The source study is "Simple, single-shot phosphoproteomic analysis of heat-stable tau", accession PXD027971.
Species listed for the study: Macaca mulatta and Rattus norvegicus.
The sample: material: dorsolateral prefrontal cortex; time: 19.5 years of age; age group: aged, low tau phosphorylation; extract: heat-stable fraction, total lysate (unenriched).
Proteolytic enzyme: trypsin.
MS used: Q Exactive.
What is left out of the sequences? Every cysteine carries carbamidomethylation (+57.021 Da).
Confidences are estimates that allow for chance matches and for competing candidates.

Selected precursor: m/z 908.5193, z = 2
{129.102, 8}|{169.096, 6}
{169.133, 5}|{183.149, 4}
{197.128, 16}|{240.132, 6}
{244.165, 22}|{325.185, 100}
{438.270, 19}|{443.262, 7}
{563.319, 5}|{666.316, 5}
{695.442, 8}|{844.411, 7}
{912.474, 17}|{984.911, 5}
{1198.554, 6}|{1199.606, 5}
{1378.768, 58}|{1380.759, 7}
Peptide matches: {"PVQIPAASQASAPILGAPK": "fairly confident, 90%"}
Modifications: none
Formula: C82H138N22O24
Calculated monoisotopic mass: 1815.0254 Da
Intensity explained: 78%
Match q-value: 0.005
Protein match: Microtubule associated protein 6 (MAP6, A0A5F8AFI8)
Position in protein: 178-196
Protein's organism: Macaca mulatta
Neutral mass: 1815.024 Da
Assignments:
- 325.185: b3
- 1378.768: y15
- 244.165: y2
- 438.270: b4
- 197.128: b2
- 129.102: y1-H2O
- 695.442: y7
- 169.096: internal PA
- 240.132: internal PAA
- 169.133: a2